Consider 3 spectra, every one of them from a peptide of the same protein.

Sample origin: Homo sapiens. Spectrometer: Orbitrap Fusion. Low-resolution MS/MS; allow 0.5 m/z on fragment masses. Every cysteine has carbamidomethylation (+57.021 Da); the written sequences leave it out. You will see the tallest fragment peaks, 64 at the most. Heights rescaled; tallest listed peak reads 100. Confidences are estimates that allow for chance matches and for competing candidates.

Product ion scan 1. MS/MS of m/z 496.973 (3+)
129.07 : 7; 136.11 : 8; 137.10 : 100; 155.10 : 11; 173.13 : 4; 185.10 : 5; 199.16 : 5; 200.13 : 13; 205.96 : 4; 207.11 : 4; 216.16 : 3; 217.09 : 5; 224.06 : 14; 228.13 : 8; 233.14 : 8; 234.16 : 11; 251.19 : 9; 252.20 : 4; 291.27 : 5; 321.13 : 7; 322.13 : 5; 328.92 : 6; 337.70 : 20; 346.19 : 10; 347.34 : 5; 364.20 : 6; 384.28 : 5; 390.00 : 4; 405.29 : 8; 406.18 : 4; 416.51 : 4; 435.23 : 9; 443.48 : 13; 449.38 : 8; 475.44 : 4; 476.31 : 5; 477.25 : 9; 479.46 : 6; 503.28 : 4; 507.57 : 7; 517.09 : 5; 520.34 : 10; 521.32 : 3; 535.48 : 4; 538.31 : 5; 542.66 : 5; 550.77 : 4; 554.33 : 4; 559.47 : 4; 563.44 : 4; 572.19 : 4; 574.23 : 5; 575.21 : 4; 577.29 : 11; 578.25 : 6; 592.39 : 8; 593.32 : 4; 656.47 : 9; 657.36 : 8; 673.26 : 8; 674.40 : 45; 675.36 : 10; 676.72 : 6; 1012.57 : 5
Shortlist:
  K[Label:13C(6)15N(2)]NILDSK[Label:13C(6)15N(2)]PTANK[Label:13C(6)15N(2)]K[Label:13C(6)15N(2)], probability 0.99
Identified fragments:
129.07 : 7 none; 136.11 : 8 none; 137.10 : 100 y1-H2O+; 155.10 : 11 y1+; 173.13 : 4 none; 185.10 : 5 none; 199.16 : 5 none; 200.13 : 13 none; 205.96 : 4 none; 207.11 : 4 none; 216.16 : 3 none; 217.09 : 5 none; 224.06 : 14 none; 228.13 : 8 none; 233.14 : 8 b2-H2O+; 234.16 : 11 b2-NH3+; 251.19 : 9 b2+; 252.20 : 4 none; 291.27 : 5 y2+; 321.13 : 7 none; 322.13 : 5 none; 328.92 : 6 none; 337.70 : 20 y6++; 346.19 : 10 b3-H2O+; 347.34 : 5 none; 364.20 : 6 b3+; 384.28 : 5 none; 390.00 : 4 none; 405.29 : 8 y3+; 406.18 : 4 none; 416.51 : 4 none; 435.23 : 9 none; 443.48 : 13 none; 449.38 : 8 y8++; 475.44 : 4 none; 476.31 : 5 y4+; 477.25 : 9 b4+; 479.46 : 6 none; 503.28 : 4 none; 507.57 : 7 none; 517.09 : 5 none; 520.34 : 10 none; 521.32 : 3 none; 535.48 : 4 none; 538.31 : 5 none; 542.66 : 5 none; 550.77 : 4 none; 554.33 : 4 none; 559.47 : 4 none; 563.44 : 4 y10++; 572.19 : 4 none; 574.23 : 5 none; 575.21 : 4 none; 577.29 : 11 y5+; 578.25 : 6 none; 592.39 : 8 b5+; 593.32 : 4 none; 656.47 : 9 none; 657.36 : 8 none; 673.26 : 8 none; 674.40 : 45 y6+; 675.36 : 10 y6+ isotope; 676.72 : 6 none; 1012.57 : 5 y9+

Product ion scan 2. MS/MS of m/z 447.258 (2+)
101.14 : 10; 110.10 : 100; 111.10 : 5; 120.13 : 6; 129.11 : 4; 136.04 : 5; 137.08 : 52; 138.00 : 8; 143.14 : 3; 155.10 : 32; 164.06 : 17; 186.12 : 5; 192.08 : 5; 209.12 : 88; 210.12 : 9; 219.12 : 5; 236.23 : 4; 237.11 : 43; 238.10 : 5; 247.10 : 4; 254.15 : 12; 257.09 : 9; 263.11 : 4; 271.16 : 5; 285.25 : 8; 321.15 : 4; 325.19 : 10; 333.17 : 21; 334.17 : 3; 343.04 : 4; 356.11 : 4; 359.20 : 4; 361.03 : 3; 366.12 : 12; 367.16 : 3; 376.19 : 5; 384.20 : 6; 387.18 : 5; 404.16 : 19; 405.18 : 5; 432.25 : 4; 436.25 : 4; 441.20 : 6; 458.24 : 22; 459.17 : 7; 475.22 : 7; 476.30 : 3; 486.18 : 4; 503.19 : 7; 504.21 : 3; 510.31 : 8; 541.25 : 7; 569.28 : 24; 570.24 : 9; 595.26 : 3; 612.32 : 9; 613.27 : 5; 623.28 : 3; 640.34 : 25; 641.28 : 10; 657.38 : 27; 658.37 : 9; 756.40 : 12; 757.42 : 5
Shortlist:
  HVFGQAVK[Label:13C(6)15N(2)], probability 0.99
Identified fragments:
101.14 : 10 none; 110.10 : 100 none; 111.10 : 5 none; 120.13 : 6 Imm-F; 129.11 : 4 none; 136.04 : 5 none; 137.08 : 52 y1-H2O+; 138.00 : 8 none; 143.14 : 3 none; 155.10 : 32 y1+; 164.06 : 17 none; 186.12 : 5 none; 192.08 : 5 none; 209.12 : 88 a2+; 210.12 : 9 none; 219.12 : 5 b2-H2O+; 236.23 : 4 y2-H2O+; 237.11 : 43 b2+; 238.10 : 5 none; 247.10 : 4 none; 254.15 : 12 y2+; 257.09 : 9 none; 263.11 : 4 none; 271.16 : 5 none; 285.25 : 8 none; 321.15 : 4 none; 325.19 : 10 y3+; 333.17 : 21 none; 334.17 : 3 none; 343.04 : 4 none; 356.11 : 4 a3+; 359.20 : 4 none; 361.03 : 3 none; 366.12 : 12 b3-H2O+; 367.16 : 3 none; 376.19 : 5 none; 384.20 : 6 b3+; 387.18 : 5 none; 404.16 : 19 none; 405.18 : 5 none; 432.25 : 4 none; 436.25 : 4 y4-NH3+; 441.20 : 6 b4+; 458.24 : 22 none; 459.17 : 7 none; 475.22 : 7 none; 476.30 : 3 none; 486.18 : 4 none; 503.19 : 7 none; 504.21 : 3 none; 510.31 : 8 y5+; 541.25 : 7 a5+; 569.28 : 24 b5+; 570.24 : 9 b5+ isotope; 595.26 : 3 none; 612.32 : 9 a6+; 613.27 : 5 none; 623.28 : 3 b6-NH3+; 640.34 : 25 b6+; 641.28 : 10 b6+ isotope; 657.38 : 27 y6+; 658.37 : 9 y6+ isotope; 756.40 : 12 y7+; 757.42 : 5 y7+ isotope

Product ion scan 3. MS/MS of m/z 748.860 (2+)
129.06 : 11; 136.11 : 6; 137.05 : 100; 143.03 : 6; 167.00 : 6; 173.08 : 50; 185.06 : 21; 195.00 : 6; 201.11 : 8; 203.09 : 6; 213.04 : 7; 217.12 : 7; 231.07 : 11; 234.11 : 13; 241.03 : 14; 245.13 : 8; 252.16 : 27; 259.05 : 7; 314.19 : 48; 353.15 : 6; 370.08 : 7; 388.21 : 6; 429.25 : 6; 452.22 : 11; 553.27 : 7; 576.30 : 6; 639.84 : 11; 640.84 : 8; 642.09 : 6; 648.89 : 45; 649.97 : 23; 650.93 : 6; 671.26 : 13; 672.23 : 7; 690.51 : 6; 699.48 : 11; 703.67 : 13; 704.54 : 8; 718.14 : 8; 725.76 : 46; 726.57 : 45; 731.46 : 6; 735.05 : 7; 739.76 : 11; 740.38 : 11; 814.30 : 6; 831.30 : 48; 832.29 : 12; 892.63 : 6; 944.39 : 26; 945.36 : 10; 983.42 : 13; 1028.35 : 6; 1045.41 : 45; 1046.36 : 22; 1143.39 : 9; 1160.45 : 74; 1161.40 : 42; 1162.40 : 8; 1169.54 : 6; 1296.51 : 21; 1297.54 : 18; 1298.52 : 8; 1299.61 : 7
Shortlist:
  SIK[Label:13C(6)15N(2)]DTICNQDER[Label:13C(6)15N(4)], probability 0.99
Identified fragments:
129.06 : 11 none; 136.11 : 6 none; 137.05 : 100 none; 143.03 : 6 none; 167.00 : 6 y1-H2O+; 173.08 : 50 a2+; 185.06 : 21 y1+; 195.00 : 6 none; 201.11 : 8 b2+; 203.09 : 6 none; 213.04 : 7 none; 217.12 : 7 none; 231.07 : 11 none; 234.11 : 13 none; 241.03 : 14 none; 245.13 : 8 none; 252.16 : 27 none; 259.05 : 7 none; 314.19 : 48 y2+; 353.15 : 6 none; 370.08 : 7 none; 388.21 : 6 none; 429.25 : 6 y3+; 452.22 : 11 b4+; 553.27 : 7 b5+; 576.30 : 6 none; 639.84 : 11 y10-H2O++; 640.84 : 8 none; 642.09 : 6 none; 648.89 : 45 y10++; 649.97 : 23 none; 650.93 : 6 none; 671.26 : 13 y5+; 672.23 : 7 y5+ isotope; 690.51 : 6 none; 699.48 : 11 none; 703.67 : 13 none; 704.54 : 8 none; 718.14 : 8 none; 725.76 : 46 none; 726.57 : 45 none; 731.46 : 6 none; 735.05 : 7 none; 739.76 : 11 precursor-H2O++; 740.38 : 11 none; 814.30 : 6 y6-NH3+; 831.30 : 48 y6+; 832.29 : 12 y6+ isotope; 892.63 : 6 none; 944.39 : 26 y7+; 945.36 : 10 y7+ isotope; 983.42 : 13 none; 1028.35 : 6 y8-NH3+; 1045.41 : 45 y8+; 1046.36 : 22 y8+ isotope; 1143.39 : 9 y9-NH3+; 1160.45 : 74 y9+; 1161.40 : 42 y9+ isotope; 1162.40 : 8 none; 1169.54 : 6 none; 1296.51 : 21 y10+; 1297.54 : 18 y10+ isotope; 1298.52 : 8 none; 1299.61 : 7 none

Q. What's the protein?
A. Coronin-1C (CORO1C, Q9ULV4).

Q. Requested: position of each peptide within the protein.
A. HVFGQAVK (12-19), KNILDSKPTANKK (407-419), SIKDTICNQDER (450-461).

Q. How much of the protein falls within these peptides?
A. Sequence coverage: 33/474 residues, 7%.